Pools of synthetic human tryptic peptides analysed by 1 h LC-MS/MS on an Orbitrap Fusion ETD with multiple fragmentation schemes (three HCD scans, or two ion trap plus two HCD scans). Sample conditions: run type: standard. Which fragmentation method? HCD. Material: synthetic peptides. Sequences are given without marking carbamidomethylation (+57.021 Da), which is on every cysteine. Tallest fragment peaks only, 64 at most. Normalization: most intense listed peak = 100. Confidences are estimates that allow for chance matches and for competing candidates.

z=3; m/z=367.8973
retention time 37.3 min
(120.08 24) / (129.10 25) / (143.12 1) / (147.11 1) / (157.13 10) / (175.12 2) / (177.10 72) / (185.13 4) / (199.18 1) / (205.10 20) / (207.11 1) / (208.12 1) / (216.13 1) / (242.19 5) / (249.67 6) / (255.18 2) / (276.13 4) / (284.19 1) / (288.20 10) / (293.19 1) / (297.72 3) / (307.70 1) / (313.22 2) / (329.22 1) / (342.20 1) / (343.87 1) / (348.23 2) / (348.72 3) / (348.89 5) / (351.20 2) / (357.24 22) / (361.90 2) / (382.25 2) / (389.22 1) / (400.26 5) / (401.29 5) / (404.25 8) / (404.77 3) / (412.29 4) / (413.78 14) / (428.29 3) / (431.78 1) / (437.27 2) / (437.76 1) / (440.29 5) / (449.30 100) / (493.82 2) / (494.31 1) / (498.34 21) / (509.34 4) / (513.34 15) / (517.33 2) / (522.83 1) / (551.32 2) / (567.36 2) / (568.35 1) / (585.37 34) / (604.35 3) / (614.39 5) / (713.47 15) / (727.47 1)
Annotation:
- y_1, 175.12
- y_2, 288.20
- y_3, 401.29
- y_4, 498.34
- y_4++, 249.67
- y_5, 585.37
- y_5++, 293.19
- y_6, 713.47
- y_6++, 357.24
- y_7++, 413.78
- y_8++, 449.30
- y_9++, 522.83
- y_9+++, 348.89
- b_2, 205.10
- b_3, 276.13
- b_4, 389.22
- b_6, 604.35
- b_7++, 351.20
- y_5-H2O, 567.36
- y_5-NH3, 568.35
- y_5-H2O++, 284.19
- y_6-H2O++, 348.23
- y_6-NH3++, 348.72
- y_7-H2O++, 404.77
- y_8-H2O++, 440.29
- b_7-H2O++, 342.20
- a_2, 177.10
- precursor-H2O+++, 361.90
- int(AL-CO), 157.13
- int(AL), 185.13
- int(KS), 216.13
- int(LK), 242.19
- int(ALK), 313.22
- int(LKS), 329.22
- int(ALKS), 400.26
- F immonium, 120.08
Candidate peptides:
1. GFALKSPLIR (prob. 0.99)
Error: -0.5 ppm | Share of listed intensity explained: 82% | Neutral mass: 1100.670 Da | Residues the ladder does not order: none